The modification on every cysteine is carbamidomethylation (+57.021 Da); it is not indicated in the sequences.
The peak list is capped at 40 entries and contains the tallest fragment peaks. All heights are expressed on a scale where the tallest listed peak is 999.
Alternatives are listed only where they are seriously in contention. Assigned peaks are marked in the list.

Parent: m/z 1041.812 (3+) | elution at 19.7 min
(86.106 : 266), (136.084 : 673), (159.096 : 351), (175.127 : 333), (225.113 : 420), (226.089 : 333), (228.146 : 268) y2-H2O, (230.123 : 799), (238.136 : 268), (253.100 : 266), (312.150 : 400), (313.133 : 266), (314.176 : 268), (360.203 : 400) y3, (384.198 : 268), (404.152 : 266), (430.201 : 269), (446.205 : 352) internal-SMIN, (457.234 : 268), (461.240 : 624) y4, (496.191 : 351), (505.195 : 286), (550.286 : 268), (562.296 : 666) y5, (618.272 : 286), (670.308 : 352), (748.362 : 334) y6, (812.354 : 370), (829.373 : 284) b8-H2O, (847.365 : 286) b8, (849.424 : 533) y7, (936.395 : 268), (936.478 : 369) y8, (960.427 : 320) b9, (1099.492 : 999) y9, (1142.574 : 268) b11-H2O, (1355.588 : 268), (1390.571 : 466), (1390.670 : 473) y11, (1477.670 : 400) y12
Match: TQISSNDTLLSMINQSYKYSTWTTNAR 90%
Elemental formula: C134H211N37O47S; Calculated mass: 3122.4979 Da; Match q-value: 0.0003; Observed mass: 3122.414 Da; Residues whose order the peaks leave open: T1-T8, L10-Q15, Y17-K18, N25-R27

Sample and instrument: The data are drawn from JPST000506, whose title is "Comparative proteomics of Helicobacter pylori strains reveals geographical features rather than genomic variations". Experimental condition: organism: Helicobacter pylori. Digest: trypsin.